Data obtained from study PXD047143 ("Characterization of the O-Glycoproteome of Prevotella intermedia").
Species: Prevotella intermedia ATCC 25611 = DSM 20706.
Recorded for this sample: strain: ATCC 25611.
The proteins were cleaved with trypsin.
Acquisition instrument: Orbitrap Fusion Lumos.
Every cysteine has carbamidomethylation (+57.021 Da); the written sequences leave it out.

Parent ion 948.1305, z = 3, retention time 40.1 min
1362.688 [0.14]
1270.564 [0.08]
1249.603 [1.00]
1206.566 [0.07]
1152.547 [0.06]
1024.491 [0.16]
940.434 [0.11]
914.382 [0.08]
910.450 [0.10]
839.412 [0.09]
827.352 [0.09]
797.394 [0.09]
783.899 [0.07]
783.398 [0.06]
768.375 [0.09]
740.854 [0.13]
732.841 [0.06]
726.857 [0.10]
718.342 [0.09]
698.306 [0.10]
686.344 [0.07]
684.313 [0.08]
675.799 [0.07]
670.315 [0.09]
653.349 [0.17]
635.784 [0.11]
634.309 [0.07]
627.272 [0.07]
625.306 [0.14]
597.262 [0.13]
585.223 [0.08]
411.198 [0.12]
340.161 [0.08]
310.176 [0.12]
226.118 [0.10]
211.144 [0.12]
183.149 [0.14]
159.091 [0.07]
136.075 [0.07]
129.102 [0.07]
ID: GM[Oxidation]WGHLTDKNNPLLPQNAADTELYK
Reliability: confident, 99%
Matched intensity: 86% | Backbone bonds with an ion: 14 of 24
Explained peaks:
129.102	y1-H2O
136.075	Imm-Y
159.091	Imm-W
183.149	int PL-CO
211.144	int PL
226.118	int PQ
310.176	y2
340.161	int PQN
411.198	int PQNA
585.223	b5
597.262	int PQNAAD
625.306	y11^2
627.272	b11-NH3^2
634.309	b6-CH4SO
635.784	b11^2
653.349	y5
670.315	a6
675.799	b12-NH3^2
684.313	b12^2
698.306	b6
740.854	b13^2
768.375	y6
797.394	b14^2
839.412	y7
910.450	y8
914.382	b8
1024.491	y9
1152.547	y10
1206.566	b11-CH4SO
1249.603	y11
1270.564	b11
1362.688	y12